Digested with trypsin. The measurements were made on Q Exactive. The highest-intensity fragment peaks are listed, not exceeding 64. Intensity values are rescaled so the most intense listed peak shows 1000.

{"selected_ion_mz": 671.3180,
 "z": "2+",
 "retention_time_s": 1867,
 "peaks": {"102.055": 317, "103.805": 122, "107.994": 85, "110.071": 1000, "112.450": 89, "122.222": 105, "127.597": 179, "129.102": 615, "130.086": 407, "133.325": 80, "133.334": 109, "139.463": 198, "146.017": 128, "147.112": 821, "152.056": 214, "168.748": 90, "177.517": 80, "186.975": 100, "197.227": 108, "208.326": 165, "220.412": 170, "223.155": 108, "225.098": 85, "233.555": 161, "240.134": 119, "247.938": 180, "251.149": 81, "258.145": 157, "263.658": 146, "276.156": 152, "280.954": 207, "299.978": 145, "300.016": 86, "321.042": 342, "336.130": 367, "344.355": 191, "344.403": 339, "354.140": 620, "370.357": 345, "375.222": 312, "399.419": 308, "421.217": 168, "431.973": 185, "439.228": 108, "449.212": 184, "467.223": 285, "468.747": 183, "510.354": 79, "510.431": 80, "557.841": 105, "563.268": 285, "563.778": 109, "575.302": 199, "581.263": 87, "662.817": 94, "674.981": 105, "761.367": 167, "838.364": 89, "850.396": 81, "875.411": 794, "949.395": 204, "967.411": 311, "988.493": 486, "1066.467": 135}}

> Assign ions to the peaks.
[(147.112, "y1 +K"), (276.156, "y2 +E"), (375.222, "y3 +V"), (575.302, "y5 +AE"), (761.367, "y7 +GE"), (875.411, "y8 +N"), (988.493, "y9 +L"), (354.140, "b3 +ESH"), (467.223, "b4 +L"), (581.263, "b5 +N"), (838.364, "b8 +GEA"), (967.411, "b9 +E"), (1066.467, "b10 +V"), (129.102, "y1-18"), (130.086, "y1-17"), (258.145, "y2-18"), (336.130, "b3-18"), (449.212, "b4-18"), (949.395, "b9-18"), (102.055, "a1"), (439.228, "a4"), (223.155, "HL-28 internal"), (225.098, "SH internal"), (251.149, "HL internal"), (110.071, "immonium H")]

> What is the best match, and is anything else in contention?
ESHLNGEAEVEK
Confidence: high, 99%

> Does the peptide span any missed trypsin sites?
None were missed.

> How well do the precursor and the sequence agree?
Expected m/z 671.3177; deviation +0.5 ppm.